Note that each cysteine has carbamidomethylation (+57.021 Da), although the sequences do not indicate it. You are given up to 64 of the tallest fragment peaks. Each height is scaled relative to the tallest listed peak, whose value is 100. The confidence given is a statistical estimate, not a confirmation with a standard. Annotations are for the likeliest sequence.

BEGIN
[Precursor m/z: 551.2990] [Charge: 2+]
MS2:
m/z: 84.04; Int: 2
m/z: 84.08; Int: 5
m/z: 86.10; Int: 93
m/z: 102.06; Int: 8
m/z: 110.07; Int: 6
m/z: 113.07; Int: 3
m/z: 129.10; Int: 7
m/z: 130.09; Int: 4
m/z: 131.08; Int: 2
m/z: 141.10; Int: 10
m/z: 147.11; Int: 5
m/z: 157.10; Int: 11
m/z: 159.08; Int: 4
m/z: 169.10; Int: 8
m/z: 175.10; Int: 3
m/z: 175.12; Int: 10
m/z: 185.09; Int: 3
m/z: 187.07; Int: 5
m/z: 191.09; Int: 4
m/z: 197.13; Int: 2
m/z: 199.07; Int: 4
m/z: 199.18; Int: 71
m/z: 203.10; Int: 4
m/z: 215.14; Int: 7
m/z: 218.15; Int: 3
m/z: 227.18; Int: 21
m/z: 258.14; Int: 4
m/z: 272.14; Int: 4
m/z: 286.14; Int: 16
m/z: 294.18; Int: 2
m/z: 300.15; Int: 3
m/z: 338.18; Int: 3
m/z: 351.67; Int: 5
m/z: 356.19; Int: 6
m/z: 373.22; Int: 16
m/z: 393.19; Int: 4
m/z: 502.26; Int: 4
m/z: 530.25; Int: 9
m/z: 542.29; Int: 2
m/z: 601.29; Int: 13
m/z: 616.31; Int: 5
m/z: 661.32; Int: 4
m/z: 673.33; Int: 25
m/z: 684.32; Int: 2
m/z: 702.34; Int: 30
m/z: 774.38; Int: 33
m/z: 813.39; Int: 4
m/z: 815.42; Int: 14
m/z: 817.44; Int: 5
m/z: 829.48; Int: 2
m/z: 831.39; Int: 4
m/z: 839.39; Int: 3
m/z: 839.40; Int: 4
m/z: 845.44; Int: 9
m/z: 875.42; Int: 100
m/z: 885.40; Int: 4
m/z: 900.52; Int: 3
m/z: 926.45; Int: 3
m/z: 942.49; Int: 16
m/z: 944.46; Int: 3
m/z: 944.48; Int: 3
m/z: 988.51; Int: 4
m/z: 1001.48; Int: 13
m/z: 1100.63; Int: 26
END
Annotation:
ion	m/z
y1 +R	175.12
y3 +PT	373.22
y4 +E	502.26
y5 +N	616.31
y6 +G	673.33
y7 +T	774.38
y8 +T	875.42
y9 +I	988.51
b2 +LI	227.18
y3-17	356.19
a2	199.18
precursor-18^2	542.29
internal TG-28	131.08
internal TG	159.08
internal TT-18	185.09
internal IT-18	197.13
internal TT	203.10
internal IT	215.14
imm. E-18	84.04
imm. L/I	86.10
imm. E	102.06
Rank 1: LITTGNEPTR [0.99]
Elemental formula: C46H80N14O17; Calculated mass: 1100.5826 Da; Precursor mass error: +0.8 ppm; Cleavages seen: 8 of 9; Protein match: Succinate dehydrogenase iron-sulfur subunit (sdhB, A0ABY3YZP7); Residues: 142-151; Taxon: Streptomyces rimosus; Observed mass: 1100.583 Da; Peptide ends: one end was not made by the enzyme; Order not fixed by the main ion series: P8-T9

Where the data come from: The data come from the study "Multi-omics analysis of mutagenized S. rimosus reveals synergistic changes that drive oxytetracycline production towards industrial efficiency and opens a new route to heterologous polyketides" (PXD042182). The sample is from Streptomyces rimosus subsp. rimosus. Sample conditions: material: cells. The protease used was trypsin. Tandem mass spectra were obtained on Q Exactive HF. Peaks come from MaxQuant's processed lists, in which most multiply charged fragments are given as 1+.